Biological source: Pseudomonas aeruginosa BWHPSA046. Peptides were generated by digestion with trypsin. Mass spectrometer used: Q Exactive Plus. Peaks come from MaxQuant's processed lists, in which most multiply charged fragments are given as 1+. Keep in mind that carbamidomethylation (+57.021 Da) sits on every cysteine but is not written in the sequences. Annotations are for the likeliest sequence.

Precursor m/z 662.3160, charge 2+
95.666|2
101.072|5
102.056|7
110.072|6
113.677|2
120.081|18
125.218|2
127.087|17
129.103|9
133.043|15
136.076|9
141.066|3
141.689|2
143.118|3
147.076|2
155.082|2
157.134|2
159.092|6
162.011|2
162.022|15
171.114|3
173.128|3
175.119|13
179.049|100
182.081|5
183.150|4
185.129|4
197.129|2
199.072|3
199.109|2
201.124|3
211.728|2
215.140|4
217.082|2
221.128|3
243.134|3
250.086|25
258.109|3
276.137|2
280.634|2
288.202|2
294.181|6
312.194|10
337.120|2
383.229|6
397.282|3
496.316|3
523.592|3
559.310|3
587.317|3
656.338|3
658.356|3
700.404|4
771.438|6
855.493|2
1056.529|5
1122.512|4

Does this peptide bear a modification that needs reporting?
The answer is no.

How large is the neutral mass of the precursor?
First m/z − 1.00728, then × 2: 1322.617 Da.

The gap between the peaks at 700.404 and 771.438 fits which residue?
The gap equals 71.034 and corresponds to alanine (A), which has a residue mass of 71.037.

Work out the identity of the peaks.
y1+ +C: 179.05
y2+ +A: 250.09
y3+ +S: 337.12
b3+ +LPT: 312.19
b5+ +IA: 496.32
b7+ +GF: 700.40
b8+ +A: 771.44
b3-H2O+: 294.18
b11-H2O+: 1056.53
a2+: 183.15
int IA-CO: 157.13
int PT-CO: 171.11
int IA: 185.13
int TI-H2O: 197.13
int SE-H2O: 199.07
int PT: 199.11
int TI: 215.14
int SE: 217.08
int AGF: 276.14
int PTIA: 383.23
int PTIAGF: 587.32
immonium E: 102.06
immonium F: 120.08
immonium C(cam): 133.04

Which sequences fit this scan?
LPTIAGFASESAC
Reliability: 0.98

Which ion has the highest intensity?
That's y1+ at m/z 179.049, in other words the last residue (C), charge 1+.

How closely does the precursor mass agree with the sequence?
theoretical_mz=662.3161; error=-0.2 ppm.

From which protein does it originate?
Glycosyltransferase (GUL26_08365, A0A0C7D7M4), residues 366 to 378 (shared; other genes: 5).